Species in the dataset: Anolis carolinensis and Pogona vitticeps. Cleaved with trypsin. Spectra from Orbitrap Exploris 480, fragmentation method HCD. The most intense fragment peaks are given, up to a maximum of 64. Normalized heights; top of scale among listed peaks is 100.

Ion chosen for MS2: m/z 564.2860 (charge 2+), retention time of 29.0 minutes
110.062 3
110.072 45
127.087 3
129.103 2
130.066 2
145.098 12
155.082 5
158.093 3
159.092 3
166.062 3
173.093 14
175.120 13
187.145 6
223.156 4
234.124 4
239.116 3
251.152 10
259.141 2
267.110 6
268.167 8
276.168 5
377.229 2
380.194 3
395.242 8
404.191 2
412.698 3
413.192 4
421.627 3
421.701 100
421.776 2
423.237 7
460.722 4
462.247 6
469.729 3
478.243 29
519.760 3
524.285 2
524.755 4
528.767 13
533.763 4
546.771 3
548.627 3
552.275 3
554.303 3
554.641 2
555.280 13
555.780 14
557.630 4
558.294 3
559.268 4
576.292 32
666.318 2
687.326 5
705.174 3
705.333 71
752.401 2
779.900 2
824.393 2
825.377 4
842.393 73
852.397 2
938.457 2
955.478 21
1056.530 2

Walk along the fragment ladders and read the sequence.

Precursor m/z 564.2860 at 2+ works out to 1126.557 Da neutral mass.

y series | from C-terminus | start H2O + H+ (19.018):
y1 175.120: +156.102 = R
y2 276.168: +101.048 = T
y3 462.247: +186.079 = W
y4 576.292: +114.045 = N
y5 705.333: +129.041 = E
y6 842.393: +137.060 = H
y7 955.478: +113.085 = L/I
y8 1056.530: +101.052 = T
MH+ - last y ion: 71.03 = A

b series, read from the N-terminus, beginning at a proton (1.007):
b2 173.093: +172.086 = a gap that fits A + T (order open)
b4 423.237: +250.144 = a gap that fits H + L/I (order open)
b5 552.275: +129.038 = E
b6 666.318: +114.043 = N
b7 852.397: +186.079 = W
Last b ion to MH+ minus water: 257.16 = a gap that fits E + K, or R + T (order open)

ATLHENWTR matches; calculated mass 1126.552 Da. Caveat: nothing in these steps tells L from I.

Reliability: firm
Peak identities: y6(2+) (421.70), y6 (842.39), y5 (705.33), immonium H (110.07), y4 (576.29), y7(2+) (478.24), y7 (955.48), b2 (173.09), parent-H2O(2+) isotope (555.78), y8(2+) (528.77), y1 (175.12), parent-H2O(2+) (555.28), a2 (145.10), int LH (251.15), b3-H2O (268.17), a4 (395.24), b4 (423.24), y3 (462.25), int HE (267.11), b2-H2O (155.08), y2 (276.17), y5-H2O (687.33), int LH-CO (223.16), y6-NH3(2+) (413.19), y4-NH3 (559.27), y8-H2O(2+) (519.76), int LHE (380.19), y7-NH3(2+) (469.73), y1-NH3 (158.09), y6-H2O(2+) (412.70), int HE-CO (239.12), b5 (552.28), immonium W (159.09), y2-NH3 (259.14), y7-NH3 (938.46), b7 (852.40), b6 (666.32), a5 (524.29), y8 (1056.53)